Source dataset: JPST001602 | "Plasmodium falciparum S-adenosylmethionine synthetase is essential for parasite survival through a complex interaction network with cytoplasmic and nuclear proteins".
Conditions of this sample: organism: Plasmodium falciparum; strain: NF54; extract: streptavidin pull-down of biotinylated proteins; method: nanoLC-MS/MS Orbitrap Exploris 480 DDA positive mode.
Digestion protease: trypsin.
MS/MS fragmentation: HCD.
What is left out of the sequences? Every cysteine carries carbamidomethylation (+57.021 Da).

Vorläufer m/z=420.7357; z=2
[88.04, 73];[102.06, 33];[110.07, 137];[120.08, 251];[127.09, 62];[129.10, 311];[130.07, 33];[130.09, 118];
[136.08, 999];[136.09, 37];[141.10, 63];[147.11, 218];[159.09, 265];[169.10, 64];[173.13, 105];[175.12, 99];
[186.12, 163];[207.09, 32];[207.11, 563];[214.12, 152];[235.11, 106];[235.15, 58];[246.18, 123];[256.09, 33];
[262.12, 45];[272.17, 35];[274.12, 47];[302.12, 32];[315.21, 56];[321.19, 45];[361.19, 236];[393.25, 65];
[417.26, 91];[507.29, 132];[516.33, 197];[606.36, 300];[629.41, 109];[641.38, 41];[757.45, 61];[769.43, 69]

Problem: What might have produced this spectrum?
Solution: AYVNFVK
Reliability: 99%

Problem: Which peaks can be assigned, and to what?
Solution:
120.08	imm. F
129.10	y1-H2O
130.09	y1-NH3
136.08	imm. Y
147.11	y1
186.12	internal VN-CO
207.11	a2
214.12	internal VN
235.11	b2
246.18	y2
262.12	internal NF
361.19	internal VNF
393.25	y3
507.29	y4
606.36	y5
769.43	y6

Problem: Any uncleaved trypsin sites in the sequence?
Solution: Zero.

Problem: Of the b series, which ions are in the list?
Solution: b2.